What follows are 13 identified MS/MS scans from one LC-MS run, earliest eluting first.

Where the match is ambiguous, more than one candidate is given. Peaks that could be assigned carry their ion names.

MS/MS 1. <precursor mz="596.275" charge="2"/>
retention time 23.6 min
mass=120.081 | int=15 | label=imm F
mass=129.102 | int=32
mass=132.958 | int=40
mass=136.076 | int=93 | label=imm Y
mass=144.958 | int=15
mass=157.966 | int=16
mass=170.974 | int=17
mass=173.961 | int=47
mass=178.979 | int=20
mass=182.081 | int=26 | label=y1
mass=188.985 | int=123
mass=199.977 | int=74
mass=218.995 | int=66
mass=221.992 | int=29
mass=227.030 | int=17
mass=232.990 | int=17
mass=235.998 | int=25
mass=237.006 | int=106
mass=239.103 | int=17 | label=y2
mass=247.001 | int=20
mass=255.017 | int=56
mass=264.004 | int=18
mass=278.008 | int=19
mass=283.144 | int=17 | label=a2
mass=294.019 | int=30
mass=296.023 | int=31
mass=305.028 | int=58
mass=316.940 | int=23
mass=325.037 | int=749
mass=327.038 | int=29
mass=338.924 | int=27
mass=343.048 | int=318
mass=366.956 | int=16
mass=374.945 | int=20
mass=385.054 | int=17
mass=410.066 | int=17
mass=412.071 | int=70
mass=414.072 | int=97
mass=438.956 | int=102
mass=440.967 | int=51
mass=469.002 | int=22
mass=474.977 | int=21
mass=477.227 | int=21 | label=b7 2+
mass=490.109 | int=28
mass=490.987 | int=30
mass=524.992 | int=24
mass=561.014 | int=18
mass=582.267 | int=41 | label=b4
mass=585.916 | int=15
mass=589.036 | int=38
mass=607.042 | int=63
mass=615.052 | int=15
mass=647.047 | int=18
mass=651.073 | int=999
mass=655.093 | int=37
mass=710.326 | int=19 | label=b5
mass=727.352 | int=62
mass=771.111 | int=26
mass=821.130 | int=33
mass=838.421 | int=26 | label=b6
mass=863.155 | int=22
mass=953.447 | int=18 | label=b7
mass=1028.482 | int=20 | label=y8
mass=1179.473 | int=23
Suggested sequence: YFRDQKDGY
Probability correct: 90%

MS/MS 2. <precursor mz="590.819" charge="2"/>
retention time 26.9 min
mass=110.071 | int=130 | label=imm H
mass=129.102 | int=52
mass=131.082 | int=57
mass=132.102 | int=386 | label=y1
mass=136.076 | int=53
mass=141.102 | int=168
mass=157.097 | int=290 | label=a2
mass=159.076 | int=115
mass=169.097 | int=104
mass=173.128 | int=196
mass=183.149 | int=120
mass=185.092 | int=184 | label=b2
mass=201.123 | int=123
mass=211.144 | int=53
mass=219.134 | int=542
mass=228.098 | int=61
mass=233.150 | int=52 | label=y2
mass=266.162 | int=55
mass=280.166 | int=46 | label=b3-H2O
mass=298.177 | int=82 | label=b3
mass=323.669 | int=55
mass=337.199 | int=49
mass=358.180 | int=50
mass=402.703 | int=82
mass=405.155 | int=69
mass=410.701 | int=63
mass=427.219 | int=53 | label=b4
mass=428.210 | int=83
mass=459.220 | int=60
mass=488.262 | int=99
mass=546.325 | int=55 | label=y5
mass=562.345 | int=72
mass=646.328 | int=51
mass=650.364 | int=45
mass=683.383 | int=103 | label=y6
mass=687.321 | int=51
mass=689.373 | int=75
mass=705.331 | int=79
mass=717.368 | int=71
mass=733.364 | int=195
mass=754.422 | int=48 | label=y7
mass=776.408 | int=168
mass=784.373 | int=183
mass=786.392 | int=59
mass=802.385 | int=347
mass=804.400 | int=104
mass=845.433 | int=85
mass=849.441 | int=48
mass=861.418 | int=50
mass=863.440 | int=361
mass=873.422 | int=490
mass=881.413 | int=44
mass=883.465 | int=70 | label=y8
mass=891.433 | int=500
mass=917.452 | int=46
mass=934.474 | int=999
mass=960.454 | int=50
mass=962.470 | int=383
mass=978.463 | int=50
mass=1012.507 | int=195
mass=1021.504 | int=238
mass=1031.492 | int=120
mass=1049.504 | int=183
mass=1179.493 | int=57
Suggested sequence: SPLEAHKANTL
Probability correct: 99%
Looks chimeric with: APYRTQSSASL, charge 2, m/z 590.80; its peaks: b2 169.097, y2 219.134, b4 488.262, b6 717.368, b7 804.400, y8 849.441, b8 891.433, b9 962.470, y9 1012.507, b10 1049.504

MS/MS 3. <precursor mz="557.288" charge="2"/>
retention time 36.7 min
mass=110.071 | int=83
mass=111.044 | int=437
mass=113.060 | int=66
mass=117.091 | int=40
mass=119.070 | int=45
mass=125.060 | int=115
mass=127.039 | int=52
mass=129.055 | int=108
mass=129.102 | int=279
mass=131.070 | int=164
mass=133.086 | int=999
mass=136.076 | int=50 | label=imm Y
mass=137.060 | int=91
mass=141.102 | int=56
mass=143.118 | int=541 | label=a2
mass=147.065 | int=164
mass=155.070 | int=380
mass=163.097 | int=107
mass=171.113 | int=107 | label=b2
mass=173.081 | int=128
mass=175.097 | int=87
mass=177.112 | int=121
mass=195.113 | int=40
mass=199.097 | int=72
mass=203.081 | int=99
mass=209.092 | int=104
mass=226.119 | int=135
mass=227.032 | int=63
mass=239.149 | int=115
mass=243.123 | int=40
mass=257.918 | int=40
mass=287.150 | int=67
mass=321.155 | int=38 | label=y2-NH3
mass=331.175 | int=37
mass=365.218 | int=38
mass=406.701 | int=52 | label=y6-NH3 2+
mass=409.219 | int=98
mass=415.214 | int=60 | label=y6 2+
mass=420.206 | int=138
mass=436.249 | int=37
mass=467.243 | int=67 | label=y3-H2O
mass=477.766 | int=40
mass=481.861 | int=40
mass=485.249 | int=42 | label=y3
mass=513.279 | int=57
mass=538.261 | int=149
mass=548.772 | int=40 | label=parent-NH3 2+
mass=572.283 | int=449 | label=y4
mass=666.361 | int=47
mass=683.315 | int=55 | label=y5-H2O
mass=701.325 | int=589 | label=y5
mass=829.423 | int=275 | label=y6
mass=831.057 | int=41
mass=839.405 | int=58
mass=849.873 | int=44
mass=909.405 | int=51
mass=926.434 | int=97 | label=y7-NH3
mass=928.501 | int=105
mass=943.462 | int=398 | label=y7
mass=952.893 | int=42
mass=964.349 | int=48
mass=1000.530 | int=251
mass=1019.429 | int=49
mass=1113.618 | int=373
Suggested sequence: GLNKESFRY
Probability correct: 99%

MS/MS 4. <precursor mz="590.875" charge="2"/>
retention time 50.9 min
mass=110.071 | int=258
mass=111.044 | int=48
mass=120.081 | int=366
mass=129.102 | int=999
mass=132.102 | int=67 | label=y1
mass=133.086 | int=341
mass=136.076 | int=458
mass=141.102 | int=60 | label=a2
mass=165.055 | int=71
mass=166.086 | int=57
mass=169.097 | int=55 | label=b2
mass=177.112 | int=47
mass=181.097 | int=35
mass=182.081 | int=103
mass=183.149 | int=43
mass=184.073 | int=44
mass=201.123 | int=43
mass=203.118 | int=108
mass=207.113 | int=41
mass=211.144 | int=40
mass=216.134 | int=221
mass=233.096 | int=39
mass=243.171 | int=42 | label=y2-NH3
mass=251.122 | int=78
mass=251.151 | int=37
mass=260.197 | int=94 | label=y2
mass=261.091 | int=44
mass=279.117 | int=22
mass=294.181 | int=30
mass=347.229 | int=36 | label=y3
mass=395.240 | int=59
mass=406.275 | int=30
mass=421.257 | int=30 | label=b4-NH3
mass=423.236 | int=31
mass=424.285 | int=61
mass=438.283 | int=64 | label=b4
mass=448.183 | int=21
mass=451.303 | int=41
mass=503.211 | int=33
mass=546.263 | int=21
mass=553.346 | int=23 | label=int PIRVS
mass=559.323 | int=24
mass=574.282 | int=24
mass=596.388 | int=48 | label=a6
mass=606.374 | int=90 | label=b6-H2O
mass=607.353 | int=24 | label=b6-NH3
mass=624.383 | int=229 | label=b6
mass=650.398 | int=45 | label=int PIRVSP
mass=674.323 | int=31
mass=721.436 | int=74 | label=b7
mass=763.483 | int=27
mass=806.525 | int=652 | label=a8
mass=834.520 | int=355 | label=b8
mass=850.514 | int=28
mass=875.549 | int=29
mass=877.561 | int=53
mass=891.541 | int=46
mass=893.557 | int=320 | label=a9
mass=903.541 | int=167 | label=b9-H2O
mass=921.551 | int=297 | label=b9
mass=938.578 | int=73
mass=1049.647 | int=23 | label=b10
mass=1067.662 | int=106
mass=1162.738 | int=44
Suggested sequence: APIRVSPLSKL
Probability correct: 99%

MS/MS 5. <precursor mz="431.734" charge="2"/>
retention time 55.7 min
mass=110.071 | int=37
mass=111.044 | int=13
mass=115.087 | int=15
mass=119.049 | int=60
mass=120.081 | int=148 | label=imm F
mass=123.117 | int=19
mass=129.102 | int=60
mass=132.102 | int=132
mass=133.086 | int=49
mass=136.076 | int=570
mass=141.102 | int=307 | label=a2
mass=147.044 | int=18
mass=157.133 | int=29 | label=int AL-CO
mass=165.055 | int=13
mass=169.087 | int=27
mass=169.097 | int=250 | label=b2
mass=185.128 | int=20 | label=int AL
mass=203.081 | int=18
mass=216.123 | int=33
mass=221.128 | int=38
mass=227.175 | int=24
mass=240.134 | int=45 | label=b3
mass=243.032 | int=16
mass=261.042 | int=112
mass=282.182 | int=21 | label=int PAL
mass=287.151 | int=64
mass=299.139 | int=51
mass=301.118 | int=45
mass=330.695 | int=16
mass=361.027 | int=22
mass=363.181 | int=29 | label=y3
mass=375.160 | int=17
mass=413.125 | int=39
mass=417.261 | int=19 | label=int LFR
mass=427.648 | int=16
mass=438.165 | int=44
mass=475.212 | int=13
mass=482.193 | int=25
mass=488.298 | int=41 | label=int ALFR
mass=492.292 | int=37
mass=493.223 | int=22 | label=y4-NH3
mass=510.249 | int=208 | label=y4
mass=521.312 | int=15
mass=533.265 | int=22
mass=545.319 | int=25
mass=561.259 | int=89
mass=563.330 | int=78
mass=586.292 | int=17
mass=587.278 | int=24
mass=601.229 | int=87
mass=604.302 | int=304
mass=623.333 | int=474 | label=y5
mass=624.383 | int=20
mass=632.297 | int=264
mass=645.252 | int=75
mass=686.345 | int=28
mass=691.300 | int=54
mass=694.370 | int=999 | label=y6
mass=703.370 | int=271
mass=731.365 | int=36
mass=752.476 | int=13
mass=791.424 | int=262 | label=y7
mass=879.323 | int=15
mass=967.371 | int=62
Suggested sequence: APALFRGM
Probability correct: 99%

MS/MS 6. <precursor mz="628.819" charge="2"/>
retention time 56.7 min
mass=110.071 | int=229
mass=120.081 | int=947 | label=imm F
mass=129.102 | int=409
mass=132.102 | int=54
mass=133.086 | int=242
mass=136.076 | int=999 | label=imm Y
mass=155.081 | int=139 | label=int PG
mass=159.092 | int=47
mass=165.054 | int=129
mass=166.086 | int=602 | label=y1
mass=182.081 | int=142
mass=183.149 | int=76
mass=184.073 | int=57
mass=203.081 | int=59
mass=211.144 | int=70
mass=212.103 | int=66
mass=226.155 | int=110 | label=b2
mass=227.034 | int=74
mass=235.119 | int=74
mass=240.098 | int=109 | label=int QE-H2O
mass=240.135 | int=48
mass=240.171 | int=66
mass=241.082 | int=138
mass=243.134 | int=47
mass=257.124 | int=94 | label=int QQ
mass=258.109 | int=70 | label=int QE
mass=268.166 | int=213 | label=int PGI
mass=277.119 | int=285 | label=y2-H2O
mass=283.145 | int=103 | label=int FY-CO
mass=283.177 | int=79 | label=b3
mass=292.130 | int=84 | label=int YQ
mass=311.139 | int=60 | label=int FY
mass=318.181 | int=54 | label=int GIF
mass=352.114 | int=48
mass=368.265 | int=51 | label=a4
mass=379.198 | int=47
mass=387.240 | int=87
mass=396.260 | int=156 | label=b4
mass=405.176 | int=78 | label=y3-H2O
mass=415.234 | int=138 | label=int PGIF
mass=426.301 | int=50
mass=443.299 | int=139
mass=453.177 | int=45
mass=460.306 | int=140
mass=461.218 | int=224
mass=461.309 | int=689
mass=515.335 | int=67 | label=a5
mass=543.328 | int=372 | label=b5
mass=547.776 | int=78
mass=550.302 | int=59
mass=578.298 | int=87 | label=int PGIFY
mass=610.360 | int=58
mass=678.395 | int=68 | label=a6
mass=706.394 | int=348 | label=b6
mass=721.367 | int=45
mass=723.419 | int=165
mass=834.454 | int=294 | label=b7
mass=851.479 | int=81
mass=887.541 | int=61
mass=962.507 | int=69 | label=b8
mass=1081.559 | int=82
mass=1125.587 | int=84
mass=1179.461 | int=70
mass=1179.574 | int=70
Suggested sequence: KPGIFYQQEF
Probability correct: 99%

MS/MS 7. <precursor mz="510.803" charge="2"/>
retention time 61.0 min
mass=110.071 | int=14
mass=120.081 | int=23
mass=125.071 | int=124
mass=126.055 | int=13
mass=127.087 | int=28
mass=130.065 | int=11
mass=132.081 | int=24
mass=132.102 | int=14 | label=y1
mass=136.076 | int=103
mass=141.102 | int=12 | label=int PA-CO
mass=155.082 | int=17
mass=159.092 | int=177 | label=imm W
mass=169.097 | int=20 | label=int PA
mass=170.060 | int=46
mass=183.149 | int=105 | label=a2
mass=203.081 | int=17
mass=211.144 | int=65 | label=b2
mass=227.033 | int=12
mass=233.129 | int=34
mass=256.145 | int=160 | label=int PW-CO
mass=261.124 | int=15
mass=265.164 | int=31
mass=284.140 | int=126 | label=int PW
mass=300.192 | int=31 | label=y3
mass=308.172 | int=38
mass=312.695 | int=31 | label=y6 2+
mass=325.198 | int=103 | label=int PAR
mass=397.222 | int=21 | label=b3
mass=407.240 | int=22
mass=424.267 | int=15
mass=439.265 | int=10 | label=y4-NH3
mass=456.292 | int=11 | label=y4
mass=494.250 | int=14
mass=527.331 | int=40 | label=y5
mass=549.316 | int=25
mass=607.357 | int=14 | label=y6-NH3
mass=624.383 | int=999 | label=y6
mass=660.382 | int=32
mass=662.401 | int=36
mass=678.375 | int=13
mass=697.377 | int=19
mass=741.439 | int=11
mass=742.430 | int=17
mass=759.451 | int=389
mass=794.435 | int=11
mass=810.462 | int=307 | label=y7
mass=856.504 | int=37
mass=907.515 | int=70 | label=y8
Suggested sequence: LPWPARPAL
Probability correct: 99%

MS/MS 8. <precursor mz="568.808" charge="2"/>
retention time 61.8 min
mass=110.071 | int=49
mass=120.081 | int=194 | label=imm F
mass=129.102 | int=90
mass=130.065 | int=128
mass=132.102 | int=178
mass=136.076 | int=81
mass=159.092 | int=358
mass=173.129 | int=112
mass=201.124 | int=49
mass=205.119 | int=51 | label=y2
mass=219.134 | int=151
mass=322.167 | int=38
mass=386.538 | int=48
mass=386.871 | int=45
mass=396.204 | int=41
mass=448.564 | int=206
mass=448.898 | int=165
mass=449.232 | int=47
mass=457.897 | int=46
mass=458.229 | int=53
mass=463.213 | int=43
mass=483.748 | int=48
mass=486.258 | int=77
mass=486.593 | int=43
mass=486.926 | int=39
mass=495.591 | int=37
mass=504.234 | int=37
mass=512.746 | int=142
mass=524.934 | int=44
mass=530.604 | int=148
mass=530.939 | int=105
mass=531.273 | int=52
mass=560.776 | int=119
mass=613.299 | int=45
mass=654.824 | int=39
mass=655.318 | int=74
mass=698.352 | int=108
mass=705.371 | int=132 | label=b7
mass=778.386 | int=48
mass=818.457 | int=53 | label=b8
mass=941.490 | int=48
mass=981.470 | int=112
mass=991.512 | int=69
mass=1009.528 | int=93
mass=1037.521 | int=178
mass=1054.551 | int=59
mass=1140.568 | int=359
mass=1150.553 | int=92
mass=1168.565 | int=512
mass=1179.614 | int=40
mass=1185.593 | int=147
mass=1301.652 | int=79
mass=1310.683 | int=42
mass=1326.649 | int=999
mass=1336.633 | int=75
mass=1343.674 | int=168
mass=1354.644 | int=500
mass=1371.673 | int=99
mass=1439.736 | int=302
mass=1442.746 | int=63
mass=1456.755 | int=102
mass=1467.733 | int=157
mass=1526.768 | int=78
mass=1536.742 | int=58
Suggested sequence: KPAFGFGINSV
Probability correct: 90%

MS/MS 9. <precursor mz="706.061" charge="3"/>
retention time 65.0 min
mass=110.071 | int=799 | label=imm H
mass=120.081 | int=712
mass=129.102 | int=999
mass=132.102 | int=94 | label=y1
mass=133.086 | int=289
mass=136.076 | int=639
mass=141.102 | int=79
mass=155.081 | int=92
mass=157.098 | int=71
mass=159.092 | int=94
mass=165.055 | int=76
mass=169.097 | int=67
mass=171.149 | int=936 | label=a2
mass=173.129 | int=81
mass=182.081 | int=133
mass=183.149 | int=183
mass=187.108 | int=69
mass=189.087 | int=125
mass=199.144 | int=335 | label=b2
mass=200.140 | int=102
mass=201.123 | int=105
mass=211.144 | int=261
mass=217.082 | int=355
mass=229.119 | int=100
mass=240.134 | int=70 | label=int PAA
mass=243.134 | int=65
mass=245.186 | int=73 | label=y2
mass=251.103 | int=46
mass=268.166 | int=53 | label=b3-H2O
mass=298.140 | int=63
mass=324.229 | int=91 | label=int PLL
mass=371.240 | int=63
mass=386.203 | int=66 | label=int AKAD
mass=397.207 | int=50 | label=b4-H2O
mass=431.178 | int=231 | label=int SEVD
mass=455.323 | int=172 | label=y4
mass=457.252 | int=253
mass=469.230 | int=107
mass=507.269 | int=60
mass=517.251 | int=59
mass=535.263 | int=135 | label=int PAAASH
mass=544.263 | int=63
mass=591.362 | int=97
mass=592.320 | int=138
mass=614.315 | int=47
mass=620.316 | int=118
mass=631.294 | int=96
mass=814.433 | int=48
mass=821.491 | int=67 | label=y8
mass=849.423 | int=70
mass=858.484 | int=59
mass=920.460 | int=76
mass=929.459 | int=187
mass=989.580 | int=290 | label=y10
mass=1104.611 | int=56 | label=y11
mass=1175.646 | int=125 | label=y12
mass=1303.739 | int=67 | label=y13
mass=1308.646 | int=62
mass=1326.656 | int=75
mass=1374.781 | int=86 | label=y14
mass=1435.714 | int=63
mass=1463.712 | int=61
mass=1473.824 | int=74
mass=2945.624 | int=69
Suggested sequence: VVSEVDIAKADPAAASHPLLL
Probability correct: 99%

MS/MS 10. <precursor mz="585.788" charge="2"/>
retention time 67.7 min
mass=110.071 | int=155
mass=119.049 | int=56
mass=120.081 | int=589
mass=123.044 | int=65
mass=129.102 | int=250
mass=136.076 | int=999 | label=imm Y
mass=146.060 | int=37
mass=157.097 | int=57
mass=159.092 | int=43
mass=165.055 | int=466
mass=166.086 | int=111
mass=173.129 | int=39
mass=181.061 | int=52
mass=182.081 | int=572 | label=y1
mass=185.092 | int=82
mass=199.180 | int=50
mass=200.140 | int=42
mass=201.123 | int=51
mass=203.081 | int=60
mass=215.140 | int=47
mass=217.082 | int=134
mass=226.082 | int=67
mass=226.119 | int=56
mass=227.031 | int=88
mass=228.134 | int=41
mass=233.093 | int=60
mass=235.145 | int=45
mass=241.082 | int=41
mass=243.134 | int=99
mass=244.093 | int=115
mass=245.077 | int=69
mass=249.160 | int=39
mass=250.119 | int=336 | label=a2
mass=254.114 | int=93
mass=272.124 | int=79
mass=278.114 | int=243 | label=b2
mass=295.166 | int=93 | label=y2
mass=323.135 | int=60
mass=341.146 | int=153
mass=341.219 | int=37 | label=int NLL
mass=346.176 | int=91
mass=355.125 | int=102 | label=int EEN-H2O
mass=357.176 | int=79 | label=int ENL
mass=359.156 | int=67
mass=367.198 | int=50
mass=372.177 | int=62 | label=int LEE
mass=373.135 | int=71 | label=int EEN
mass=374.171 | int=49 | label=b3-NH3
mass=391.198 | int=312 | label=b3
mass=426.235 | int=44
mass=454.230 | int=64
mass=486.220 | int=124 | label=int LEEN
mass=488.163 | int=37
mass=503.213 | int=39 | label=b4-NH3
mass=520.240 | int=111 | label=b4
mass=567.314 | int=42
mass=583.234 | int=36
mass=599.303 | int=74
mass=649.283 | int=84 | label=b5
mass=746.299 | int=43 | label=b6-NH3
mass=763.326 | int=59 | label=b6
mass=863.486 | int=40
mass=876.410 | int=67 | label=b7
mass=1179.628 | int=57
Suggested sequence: NYLEENLLY
Probability correct: 99%

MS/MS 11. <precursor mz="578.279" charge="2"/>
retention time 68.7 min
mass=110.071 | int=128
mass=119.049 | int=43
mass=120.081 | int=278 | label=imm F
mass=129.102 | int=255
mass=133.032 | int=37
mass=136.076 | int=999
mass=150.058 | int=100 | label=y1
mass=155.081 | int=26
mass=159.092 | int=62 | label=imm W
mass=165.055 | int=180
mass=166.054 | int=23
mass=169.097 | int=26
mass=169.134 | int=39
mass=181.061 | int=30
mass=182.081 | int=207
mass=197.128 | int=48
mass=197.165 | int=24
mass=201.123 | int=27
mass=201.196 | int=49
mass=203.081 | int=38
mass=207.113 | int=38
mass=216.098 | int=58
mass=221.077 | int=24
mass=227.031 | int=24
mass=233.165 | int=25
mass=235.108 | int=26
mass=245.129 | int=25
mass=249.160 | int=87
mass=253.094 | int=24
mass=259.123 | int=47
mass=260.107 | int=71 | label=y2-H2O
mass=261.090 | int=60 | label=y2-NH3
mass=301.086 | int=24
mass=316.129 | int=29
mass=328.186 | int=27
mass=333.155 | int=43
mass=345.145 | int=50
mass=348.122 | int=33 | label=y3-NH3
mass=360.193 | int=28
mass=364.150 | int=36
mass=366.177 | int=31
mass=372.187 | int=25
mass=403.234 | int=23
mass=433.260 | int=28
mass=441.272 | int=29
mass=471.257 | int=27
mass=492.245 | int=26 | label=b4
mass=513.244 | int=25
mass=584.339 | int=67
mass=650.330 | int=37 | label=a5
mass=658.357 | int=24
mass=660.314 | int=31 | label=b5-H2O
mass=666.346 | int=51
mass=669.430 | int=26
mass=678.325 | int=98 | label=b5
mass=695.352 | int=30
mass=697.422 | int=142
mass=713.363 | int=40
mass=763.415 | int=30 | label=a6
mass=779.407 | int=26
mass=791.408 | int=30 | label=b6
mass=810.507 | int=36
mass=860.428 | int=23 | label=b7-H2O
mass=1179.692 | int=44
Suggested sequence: KSFEWLSQM
Probability correct: 99%
Looks chimeric with: KQDVLLLYY, charge 2, m/z 577.83; its peaks: y1 182.081, y2 345.145, b3 372.187, b4 471.257, b5 584.339, b6 697.422, b7 810.507

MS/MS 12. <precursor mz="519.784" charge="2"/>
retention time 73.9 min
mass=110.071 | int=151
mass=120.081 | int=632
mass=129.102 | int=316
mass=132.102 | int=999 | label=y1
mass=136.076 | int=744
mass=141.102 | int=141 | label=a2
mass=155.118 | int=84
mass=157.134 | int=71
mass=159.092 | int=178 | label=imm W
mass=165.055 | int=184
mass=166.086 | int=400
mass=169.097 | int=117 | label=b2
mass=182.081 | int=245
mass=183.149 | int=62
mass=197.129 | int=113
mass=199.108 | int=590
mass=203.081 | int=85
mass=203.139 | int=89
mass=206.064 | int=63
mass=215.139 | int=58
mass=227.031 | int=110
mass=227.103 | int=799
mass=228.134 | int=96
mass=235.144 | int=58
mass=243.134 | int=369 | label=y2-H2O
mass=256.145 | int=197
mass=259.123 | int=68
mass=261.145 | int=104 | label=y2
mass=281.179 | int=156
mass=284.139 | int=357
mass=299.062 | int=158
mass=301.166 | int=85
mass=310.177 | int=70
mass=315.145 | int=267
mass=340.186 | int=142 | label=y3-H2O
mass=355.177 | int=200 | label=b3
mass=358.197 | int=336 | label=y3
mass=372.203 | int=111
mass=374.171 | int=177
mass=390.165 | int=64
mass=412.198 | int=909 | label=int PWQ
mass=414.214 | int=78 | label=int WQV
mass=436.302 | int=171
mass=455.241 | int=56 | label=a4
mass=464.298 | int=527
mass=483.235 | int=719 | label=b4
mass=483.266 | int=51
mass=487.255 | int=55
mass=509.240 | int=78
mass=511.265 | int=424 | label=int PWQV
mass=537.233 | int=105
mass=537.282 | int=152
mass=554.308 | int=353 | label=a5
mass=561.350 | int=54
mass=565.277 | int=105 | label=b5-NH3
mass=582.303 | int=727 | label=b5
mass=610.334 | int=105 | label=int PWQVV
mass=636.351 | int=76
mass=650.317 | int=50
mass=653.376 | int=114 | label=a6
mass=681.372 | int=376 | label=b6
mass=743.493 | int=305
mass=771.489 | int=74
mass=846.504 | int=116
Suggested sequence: APWQVVPEL
Probability correct: 99%

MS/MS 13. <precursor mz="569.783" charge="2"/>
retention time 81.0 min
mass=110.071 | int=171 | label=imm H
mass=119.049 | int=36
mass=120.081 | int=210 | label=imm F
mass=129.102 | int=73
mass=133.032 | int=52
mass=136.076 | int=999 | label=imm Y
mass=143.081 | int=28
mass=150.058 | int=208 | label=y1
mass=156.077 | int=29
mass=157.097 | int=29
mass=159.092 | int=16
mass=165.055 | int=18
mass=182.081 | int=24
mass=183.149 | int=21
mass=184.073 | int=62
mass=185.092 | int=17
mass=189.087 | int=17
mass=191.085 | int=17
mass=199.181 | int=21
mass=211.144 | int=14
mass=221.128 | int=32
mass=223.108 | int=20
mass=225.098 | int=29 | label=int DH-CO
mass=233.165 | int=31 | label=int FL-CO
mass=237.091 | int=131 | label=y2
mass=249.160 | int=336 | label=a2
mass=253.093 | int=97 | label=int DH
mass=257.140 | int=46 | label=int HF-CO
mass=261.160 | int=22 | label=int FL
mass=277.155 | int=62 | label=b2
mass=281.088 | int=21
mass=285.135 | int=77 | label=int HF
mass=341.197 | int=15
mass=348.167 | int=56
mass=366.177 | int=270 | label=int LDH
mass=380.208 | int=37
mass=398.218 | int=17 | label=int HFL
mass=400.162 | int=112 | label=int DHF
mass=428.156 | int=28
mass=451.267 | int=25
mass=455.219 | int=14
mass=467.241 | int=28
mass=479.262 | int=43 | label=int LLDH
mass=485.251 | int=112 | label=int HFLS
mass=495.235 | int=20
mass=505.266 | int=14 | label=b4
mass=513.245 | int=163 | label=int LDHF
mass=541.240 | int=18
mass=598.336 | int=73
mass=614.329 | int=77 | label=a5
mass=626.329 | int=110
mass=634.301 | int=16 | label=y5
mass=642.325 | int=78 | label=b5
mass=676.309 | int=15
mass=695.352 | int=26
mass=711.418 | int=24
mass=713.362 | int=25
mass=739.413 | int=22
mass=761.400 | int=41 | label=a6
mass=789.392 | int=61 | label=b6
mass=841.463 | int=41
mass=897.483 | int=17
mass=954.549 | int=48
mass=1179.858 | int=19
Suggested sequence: YLLDHFLSM
Probability correct: 99%

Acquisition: Source species: Homo sapiens. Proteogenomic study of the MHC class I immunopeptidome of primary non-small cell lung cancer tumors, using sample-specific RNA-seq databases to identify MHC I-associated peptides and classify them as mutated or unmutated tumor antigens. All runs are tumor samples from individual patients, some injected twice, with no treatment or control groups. Enzyme: none (no digestion step). The mass spectrometer was orbitrap.